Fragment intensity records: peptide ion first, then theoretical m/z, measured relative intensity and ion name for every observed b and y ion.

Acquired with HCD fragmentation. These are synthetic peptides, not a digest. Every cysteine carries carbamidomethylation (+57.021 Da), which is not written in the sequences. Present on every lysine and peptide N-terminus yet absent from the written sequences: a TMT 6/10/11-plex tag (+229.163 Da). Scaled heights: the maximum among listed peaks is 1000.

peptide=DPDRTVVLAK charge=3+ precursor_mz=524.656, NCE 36
345.197 : 570 <b1+>
357.193 : 120 <b4++>
376.276 : 130 <y1+>
407.716 : 40 <b5++>
442.250 : 20 <b2+>
447.313 : 250 <y2+>
457.251 : 40 <b6++>
506.785 : 60 <b7++>
508.345 : 310 <y7++>
557.277 : 170 <b3+>
560.397 : 230 <y3+>
563.327 : 60 <b8++>
598.845 : 30 <b9++>
614.385 : 1000 <y9++>
659.465 : 150 <y4+>
758.534 : 60 <y5+>
859.581 : 80 <y6+>
913.494 : 10 <b6+>
1012.562 : 10 <b7+>
1196.684 : 10 <b9+>

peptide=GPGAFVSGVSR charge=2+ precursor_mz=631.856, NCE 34
175.119 : 990 <y1+>
287.192 : 1000 <b1+>
384.244 : 70 <b2+>
418.241 : 130 <y4+>
441.266 : 120 <b3+>
488.764 : 120 <y10++>
505.273 : 230 <y5+>
512.303 : 430 <b4+>
604.341 : 150 <y6+>
659.371 : 920 <b5+>
751.410 : 240 <y7+>
758.440 : 530 <b6+>
822.447 : 130 <y8+>
845.472 : 280 <b7+>
879.468 : 140 <y9+>
902.493 : 640 <b8+>
976.521 : 910 <y10+>
1001.562 : 420 <b9+>
1088.594 : 460 <b10+>

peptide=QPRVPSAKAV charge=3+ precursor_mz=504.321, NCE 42
118.086 : 22 <y1+>
189.123 : 34 <y2+>
306.195 : 618 <b3++>
355.729 : 34 <b4++>
358.229 : 1000 <b1+>
401.255 : 90 <y6++>
404.256 : 11 <b5++>
447.772 : 22 <b6++>
455.282 : 56 <b2+>
483.290 : 45 <b7++>
528.840 : 11 <y8++>
546.381 : 146 <y3+>
577.366 : 236 <y9++>
611.383 : 34 <b3+>
617.418 : 157 <y4+>
661.919 : 11 <b8++>
704.450 : 202 <y5+>
710.451 : 11 <b4+>
801.503 : 405 <y6+>
894.536 : 11 <b6+>
900.572 : 56 <y7+>
965.573 : 56 <b7+>
1153.725 : 11 <y9+>

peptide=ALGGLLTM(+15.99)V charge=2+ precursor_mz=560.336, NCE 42
118.086 : 20 <y1+>
265.122 : 160 <y2+>
301.207 : 160 <b1+>
366.169 : 70 <y3+>
414.291 : 110 <b2+>
471.313 : 110 <b3+>
528.334 : 820 <b4+>
641.418 : 1000 <b5+>
754.502 : 180 <b6+>
855.550 : 40 <b7+>

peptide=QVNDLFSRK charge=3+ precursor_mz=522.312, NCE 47
120.081 : 690 <imm(F)>
266.692 : 20 <y2++>
310.208 : 40 <y3++>
358.229 : 840 <b1+>
376.276 : 600 <y1+>
383.742 : 40 <y4++>
440.284 : 350 <y5++>
457.297 : 330 <b2+>
554.819 : 20 <y7++>
571.340 : 200 <b3+>
595.330 : 30 <b8++>
619.409 : 30 <y3+>
686.367 : 1000 <b4+>
766.477 : 30 <y4+>
799.451 : 100 <b5+>
879.561 : 30 <y5+>
946.520 : 20 <b6+>
994.588 : 20 <y6+>
1108.631 : 30 <y7+>
1207.700 : 30 <y8+>

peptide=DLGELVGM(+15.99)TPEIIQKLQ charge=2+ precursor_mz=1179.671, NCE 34
345.197 : 650 <b1+>
458.281 : 300 <b2+>
515.303 : 220 <b3+>
617.418 : 310 <y3+>
644.345 : 1000 <b4+>
745.477 : 370 <y4+>
757.429 : 990 <b5+>
856.498 : 780 <b6+>
858.561 : 260 <y5+>
913.519 : 300 <b7+>
971.645 : 110 <y6+>
1050.095 : 130 <b15++>
1060.555 : 120 <b8+>
1100.688 : 20 <y7+>
1106.637 : 90 <b16++>
1161.602 : 120 <b9+>
1197.740 : 580 <y8+>
1298.788 : 150 <y9+>
1387.698 : 30 <b11+>
1445.823 : 10 <y10+>
1500.782 : 30 <b12+>
1502.845 : 100 <y11+>
1601.913 : 30 <y12+>
1613.866 : 20 <b13+>
1714.997 : 10 <y13+>
1741.924 : 10 <b14+>
1901.062 : 10 <y15+>

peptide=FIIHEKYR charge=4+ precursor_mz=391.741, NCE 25
175.119 : 30 <y1+>
321.185 : 270 <y5+++>
348.224 : 80 <y3++>
358.880 : 40 <y6+++>
370.736 : 70 <b4++>
377.239 : 180 <b1+>
409.594 : 20 <b6+++>
412.745 : 530 <y4++>
435.258 : 20 <b5++>
463.948 : 10 <b7+++>
481.274 : 1000 <y5++>
490.323 : 490 <b2+>
537.817 : 110 <y6++>
594.359 : 30 <y7++>
603.407 : 230 <b3+>

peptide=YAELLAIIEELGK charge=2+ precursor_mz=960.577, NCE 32
376.276 : 818 <y1+>
393.234 : 545 <b1+>
433.297 : 727 <y2+>
464.271 : 273 <b2+>
546.381 : 455 <y3+>
593.313 : 818 <b3+>
675.424 : 364 <y4+>
706.397 : 1000 <b4+>
804.466 : 545 <y5+>
819.481 : 1000 <b5+>
890.518 : 1000 <b6+>
917.551 : 909 <y6+>
1003.603 : 818 <b7+>
1030.635 : 455 <y7+>
1101.672 : 818 <y8+>
1116.687 : 364 <b8+>
1214.756 : 455 <y9+>
1245.729 : 273 <b9+>
1327.840 : 273 <y10+>
1374.772 : 273 <b10+>
1456.882 : 182 <y11+>
1487.856 : 182 <b11+>
1527.920 : 273 <y12+>

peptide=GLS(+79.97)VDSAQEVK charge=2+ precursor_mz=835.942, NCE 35
287.192 : 330 <b1+>
376.276 : 1000 <y1+>
400.276 : 280 <b2+>
475.344 : 420 <y2+>
604.387 : 220 <y3+>
732.445 : 150 <y4+>
781.369 : 50 <b5+>
803.482 : 130 <y5+>
890.514 : 460 <y6+>
1005.541 : 160 <y7+>
1104.610 : 70 <y8+>

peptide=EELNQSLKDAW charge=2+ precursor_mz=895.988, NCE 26
359.213 : 100 <b1+>
488.255 : 130 <b2+>
601.339 : 100 <b3+>
700.911 : 160 <b8++>
715.382 : 80 <b4+>
748.419 : 100 <y4+>
758.425 : 1000 <b9++>
793.943 : 440 <b10++>
843.441 : 100 <b5+>
861.503 : 60 <y5+>
930.473 : 60 <b6+>
948.535 : 120 <y6+>
1043.557 : 50 <b7+>
1076.594 : 100 <y7+>
1190.637 : 100 <y8+>
1303.721 : 80 <y9+>
1432.763 : 90 <y10+>

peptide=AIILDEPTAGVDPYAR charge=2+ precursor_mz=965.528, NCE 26
175.119 : 40 <y1+>
301.207 : 80 <b1+>
414.291 : 140 <b2+>
506.272 : 1000 <y4+>
527.375 : 140 <b3+>
621.299 : 20 <y5+>
640.460 : 100 <b4+>
755.486 : 280 <b5+>
777.389 : 30 <y7+>
884.529 : 200 <b6+>
1046.526 : 150 <y10+>
1082.630 : 20 <b8+>
1153.667 : 30 <b9+>
1175.569 : 180 <y11+>
1210.688 : 20 <b10+>
1290.596 : 70 <y12+>
1309.756 : 30 <b11+>
1403.680 : 70 <y13+>
1424.783 : 460 <b12+>
1516.764 : 60 <y14+>
1629.848 : 30 <y15+>

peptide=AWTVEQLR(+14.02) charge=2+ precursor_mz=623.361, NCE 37
189.135 : 1000 <y1+>
301.207 : 570 <b1+>
302.219 : 670 <y2+>
430.277 : 170 <y3+>
487.287 : 160 <b2+>
559.320 : 40 <y4+>
588.334 : 210 <b3+>
658.388 : 40 <y5+>
687.403 : 130 <b4+>
759.436 : 50 <y6+>
816.445 : 110 <b5+>
944.504 : 40 <b6+>
945.515 : 180 <y7+>

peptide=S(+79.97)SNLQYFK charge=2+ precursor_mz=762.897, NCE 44
376.276 : 1000 <y1+>
397.169 : 150 <b1+>
523.344 : 640 <y2+>
598.244 : 90 <b3+>
686.407 : 410 <y3+>
711.328 : 30 <b4+>
814.466 : 130 <y4+>
839.386 : 20 <b5+>
927.550 : 40 <y5+>
1041.593 : 20 <y6+>
1128.625 : 20 <y7+>